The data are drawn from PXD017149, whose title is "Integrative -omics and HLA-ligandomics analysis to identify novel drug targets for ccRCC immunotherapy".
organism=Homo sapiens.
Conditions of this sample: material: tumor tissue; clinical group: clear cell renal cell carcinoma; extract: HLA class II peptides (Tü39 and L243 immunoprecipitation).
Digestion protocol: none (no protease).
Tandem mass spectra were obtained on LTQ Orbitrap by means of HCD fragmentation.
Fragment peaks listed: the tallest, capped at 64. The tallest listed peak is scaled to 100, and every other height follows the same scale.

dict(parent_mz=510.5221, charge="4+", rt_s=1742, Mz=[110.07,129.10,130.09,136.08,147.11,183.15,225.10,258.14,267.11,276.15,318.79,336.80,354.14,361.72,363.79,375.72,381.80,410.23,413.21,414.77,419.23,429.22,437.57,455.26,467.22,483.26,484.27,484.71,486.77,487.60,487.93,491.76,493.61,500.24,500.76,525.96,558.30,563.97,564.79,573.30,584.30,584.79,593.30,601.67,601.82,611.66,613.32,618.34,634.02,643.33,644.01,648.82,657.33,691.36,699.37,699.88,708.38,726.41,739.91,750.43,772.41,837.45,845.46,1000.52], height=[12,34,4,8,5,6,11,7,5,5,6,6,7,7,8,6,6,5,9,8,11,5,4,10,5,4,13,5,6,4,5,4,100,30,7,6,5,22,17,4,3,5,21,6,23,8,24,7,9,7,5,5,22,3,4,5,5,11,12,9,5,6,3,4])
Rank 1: LERTIHSYQGQIISHEK
Match confidence: 0.99
Competing matches: none close
Mods: none | Monoisotopic mass: 2038.0596 Da | Mass error: -0.1 ppm | Bonds covered: 11 of 16 | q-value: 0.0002 | From protein: Melanoma inhibitory activity protein 2 (MIA2, Q96PC5) | Location: 1050-1066 | Protein's organism: Homo sapiens | Observed mass: 2038.059 Da | Order taken from the database: L1-H6
Peaks accounted for: 147.11 -> y1 | 276.15 -> y2 | 413.21 -> y3 | 500.24 -> y4 | 613.32 -> y5 | 726.41 -> y6 | 601.82 -> y10^2 | 750.43 -> b6 | 375.72 -> b6^2 | 837.45 -> b7 | 419.23 -> b7^2 | 1000.52 -> b8 | 500.76 -> b8^2 | 564.79 -> b9^2 | 593.30 -> b10^2 | 657.33 -> b11^2 | 129.10 -> y1-H2O | 130.09 -> y1-NH3 | 258.14 -> y2-H2O | 483.26 -> b4-NH3 | 410.23 -> b7-H2O^2 | 491.76 -> b8-H2O^2 | 584.30 -> b10-H2O^2 | 584.79 -> b10-NH3^2 | 648.82 -> b11-NH3^2 | 225.10 -> internal HS | 267.11 -> internal HE | 354.14 -> internal SHE | 467.22 -> internal ISHE | 110.07 -> imm. H | 136.08 -> imm. Y